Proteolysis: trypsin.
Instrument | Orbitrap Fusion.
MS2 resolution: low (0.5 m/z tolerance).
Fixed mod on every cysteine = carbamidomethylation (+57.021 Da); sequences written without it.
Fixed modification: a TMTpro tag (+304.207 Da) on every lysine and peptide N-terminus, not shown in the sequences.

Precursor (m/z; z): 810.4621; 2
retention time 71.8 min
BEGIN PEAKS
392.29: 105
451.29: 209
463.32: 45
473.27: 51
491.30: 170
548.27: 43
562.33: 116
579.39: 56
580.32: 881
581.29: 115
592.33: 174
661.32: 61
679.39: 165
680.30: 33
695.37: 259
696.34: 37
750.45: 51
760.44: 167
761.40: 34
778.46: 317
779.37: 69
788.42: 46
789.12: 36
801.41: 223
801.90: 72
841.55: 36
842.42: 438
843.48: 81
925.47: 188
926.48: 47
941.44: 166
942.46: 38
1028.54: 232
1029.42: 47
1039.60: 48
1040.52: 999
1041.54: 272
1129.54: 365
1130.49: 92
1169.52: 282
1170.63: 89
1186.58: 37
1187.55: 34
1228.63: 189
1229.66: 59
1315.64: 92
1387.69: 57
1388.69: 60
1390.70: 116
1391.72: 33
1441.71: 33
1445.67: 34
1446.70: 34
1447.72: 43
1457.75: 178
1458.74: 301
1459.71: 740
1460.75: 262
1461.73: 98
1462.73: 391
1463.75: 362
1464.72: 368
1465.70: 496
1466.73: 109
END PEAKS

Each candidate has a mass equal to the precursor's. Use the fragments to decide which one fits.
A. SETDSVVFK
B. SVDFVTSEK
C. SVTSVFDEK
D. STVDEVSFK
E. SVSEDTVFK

The answer is SVTSVFDEK, option C.

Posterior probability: 99%
Peak assignments:
392.29  b1
451.29  y1
463.32  a2
473.27  b2-H2O
491.30  b2
562.33  y2-H2O
580.32  y2
581.29  y2 isotope
592.33  b3
661.32  b4-H2O
679.39  b4
680.30  b4 isotope
695.37  y3
696.34  y3 isotope
750.45  a5
760.44  b5-H2O
778.46  b5
779.37  b5 isotope
801.41  precursor-H2O++
842.42  y4
843.48  y4 isotope
925.47  b6
926.48  b6 isotope
941.44  y5
942.46  y5 isotope
1028.54  y6
1029.42  y6 isotope
1040.52  b7
1041.54  b7 isotope
1129.54  y7
1130.49  y7 isotope
1169.52  b8
1170.63  b8 isotope
1228.63  y8
1229.66  y8 isotope